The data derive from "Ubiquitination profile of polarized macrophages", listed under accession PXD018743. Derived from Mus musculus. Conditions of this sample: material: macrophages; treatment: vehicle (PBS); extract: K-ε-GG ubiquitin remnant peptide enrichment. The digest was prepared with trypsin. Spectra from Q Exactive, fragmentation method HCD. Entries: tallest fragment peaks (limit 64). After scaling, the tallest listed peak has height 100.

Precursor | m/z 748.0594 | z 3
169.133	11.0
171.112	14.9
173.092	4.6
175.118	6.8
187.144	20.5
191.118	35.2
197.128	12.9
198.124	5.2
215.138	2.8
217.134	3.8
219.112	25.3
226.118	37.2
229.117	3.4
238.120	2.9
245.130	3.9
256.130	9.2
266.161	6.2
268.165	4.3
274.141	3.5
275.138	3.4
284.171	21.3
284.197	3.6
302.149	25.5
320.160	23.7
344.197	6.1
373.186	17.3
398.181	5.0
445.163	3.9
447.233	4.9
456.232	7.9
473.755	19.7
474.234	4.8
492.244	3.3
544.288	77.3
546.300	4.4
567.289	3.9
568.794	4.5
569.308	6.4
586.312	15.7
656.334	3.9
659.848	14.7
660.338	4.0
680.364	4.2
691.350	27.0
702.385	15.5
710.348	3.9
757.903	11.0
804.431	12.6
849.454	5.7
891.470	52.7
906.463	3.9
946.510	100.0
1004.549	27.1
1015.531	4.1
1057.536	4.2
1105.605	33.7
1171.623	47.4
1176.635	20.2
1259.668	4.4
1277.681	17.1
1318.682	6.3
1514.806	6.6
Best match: GILDGNSAPVFPQPFGVK(gg)ER
Chance of being right: 99%
Modifications: a diglycine remnant of ubiquitin on K18
Explained intensity: 42%
Bonds covered: 10 of 19
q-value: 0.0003
Organism: Mus musculus
Observed mass: 2241.156 Da
Explained peaks:
y1: 175.118
y3: 546.300
y5: 702.385
y6: 849.454
y7: 946.510
y7(2+): 473.755
y9: 1171.623
y9(2+): 586.312
y10: 1318.682
y10(2+): 659.848
y12: 1514.806
y12(2+): 757.903
y18(3+): 691.350
b2: 171.112
b3: 284.197
y8-NH3: 1057.536
b8-H2O: 710.348
b10-H2O: 906.463
int SAP-H2O: 238.120
int SAP: 256.130
int APV: 268.165
int PFG: 302.149
int PVF: 344.197
int FPQ: 373.186
int PVFPQ: 569.308